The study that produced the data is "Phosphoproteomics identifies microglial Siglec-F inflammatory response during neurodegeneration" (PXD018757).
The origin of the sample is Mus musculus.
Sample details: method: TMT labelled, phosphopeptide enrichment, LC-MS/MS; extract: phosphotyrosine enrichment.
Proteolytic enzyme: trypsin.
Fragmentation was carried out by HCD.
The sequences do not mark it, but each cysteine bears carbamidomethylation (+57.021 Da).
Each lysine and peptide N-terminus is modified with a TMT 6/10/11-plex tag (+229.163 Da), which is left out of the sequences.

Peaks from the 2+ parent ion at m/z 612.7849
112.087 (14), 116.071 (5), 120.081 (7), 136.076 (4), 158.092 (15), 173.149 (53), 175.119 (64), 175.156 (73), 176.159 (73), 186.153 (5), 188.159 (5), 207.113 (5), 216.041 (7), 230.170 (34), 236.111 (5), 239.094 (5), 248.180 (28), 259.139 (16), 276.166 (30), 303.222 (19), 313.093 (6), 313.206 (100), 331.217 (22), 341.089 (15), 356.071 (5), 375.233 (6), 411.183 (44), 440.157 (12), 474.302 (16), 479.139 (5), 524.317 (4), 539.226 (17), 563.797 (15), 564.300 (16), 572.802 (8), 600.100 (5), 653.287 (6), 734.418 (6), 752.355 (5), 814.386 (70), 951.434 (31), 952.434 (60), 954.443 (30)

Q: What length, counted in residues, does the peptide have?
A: Residues: 7.

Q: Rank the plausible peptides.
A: T(ph)PY(ph)VVTR
Estimated confidence: very strong
Also possible: none

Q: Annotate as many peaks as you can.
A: immonium R-NH3 at 112.087 | immonium Y at 136.076 | y1-NH3 at 158.092 | y1 at 175.119 | immonium Y(ph) at 216.041 | tag ion at 230.170 | y2-NH3 at 259.139 | y2 at 276.166 | y3 at 375.233 | b1 at 411.183 | int PY(ph)V at 440.157 | y4 at 474.302 | int PY(ph)VV at 539.226 | prec-H3PO4^2+ at 563.797 | prec-H3PO4^2+ M+1 at 564.300 | b3-H3PO4 at 653.287 | b4-H3PO4 at 752.355 | y6 at 814.386

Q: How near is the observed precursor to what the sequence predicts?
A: Expected m/z 612.7850; deviation -0.2 ppm.

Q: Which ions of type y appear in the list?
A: y1, y2, y3, y4 and y6.

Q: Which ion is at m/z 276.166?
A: For m/z 276.166, the assignment is y2: the last 2 residues (TR), charge 1+.

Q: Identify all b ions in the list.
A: b1.